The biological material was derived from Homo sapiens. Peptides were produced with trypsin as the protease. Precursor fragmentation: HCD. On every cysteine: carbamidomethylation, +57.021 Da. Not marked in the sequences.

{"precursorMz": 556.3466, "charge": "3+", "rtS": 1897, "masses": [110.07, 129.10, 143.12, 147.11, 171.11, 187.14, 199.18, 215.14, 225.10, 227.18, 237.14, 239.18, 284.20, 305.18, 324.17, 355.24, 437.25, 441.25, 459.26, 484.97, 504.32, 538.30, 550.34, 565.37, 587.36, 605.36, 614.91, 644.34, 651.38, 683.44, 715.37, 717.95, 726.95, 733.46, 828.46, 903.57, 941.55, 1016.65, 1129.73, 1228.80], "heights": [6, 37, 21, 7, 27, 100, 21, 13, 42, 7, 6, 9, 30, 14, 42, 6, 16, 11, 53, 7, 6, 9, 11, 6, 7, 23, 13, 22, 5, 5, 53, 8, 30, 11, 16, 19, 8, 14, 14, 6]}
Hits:
* TISHVIIGLKTAKGTK (very strong, 99%)
Modifications: none | Error: +2.3 ppm | Bond coverage: 11 of 15 | Protein: RuvB-like 1 (RUVBL1, Q9Y265) | Order not fixed by the main ion series: T1-I2, G8-L9, A12-K13, G14-T15
Matched peaks: 147.11 y1, 305.18 y3, 504.32 y5, 605.36 y6, 733.46 y7, 903.57 y9, 1016.65 y10, 1129.73 y11, 565.37 y11^2, 1228.80 y12, 614.91 y12^2, 683.44 y13^2, 726.95 y14^2, 484.97 y14^3, 215.14 b2, 538.30 b5, 651.38 b6, 129.10 y1-18, 587.36 y6-18, 717.95 y14-18^2, 187.14 a2, 550.34 precursor-18^3, 143.12 int. IG-28, 171.11 int. IG, 199.18 int. II-28, 225.10 int. SH, 227.18 int. II, 237.14 int. HV, 284.20 int. IIG, 324.17 int. SHV, 437.25 int. ISHV, 110.07 imm H